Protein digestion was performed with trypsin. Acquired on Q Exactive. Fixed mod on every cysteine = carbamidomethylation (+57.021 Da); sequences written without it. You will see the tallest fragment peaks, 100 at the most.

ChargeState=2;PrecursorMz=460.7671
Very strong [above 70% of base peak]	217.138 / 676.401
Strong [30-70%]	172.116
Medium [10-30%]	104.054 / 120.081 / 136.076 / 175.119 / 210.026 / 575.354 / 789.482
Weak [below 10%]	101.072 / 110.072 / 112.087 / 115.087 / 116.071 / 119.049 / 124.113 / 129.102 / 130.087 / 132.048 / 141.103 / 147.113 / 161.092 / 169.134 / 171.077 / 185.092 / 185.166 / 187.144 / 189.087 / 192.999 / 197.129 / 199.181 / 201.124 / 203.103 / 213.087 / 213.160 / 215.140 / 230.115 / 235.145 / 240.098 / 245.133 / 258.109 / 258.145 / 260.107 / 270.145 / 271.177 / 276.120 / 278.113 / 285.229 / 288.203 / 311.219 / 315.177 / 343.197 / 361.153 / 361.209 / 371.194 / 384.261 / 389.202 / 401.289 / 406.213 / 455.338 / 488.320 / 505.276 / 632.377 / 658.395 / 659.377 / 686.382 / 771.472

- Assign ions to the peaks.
  175.119 = y1 +R | 288.203 = y2 +I | 401.289 = y3 +L | 488.320 = y4 +S | 575.354 = y5 +S | 676.401 = y6 +T | 789.482 = y7 +I | 245.133 = b2 +MI | 271.177 = y2-NH3 | 384.261 = y3-NH3 | 658.395 = y6-H2O | 659.377 = y6-NH3 | 771.472 = y7-H2O | 217.138 = a2 | 161.092 = internal-TS-CO | 171.077 = internal-TS-H2O | 187.144 = internal-IT-CO | 189.087 = internal-TS | 197.129 = internal-IT-H2O | 201.124 = internal-SL | 215.140 = internal-IT | 258.109 = internal-TSS-H2O | 276.120 = internal-TSS | 389.202 = internal-ITSS | 104.054 = M immonium | 112.087 = R-NH3 immonium

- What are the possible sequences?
  MITSSLIR 0.99

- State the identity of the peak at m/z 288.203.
  That's y2 at m/z 288.203, in other words the last 2 residues (IR), charge 1+.

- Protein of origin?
  ABC3 transporter permease protein domain-containing protein (HMPREF9195_02237, A0AA87NPZ9, Treponema medium), residues 10 to 17.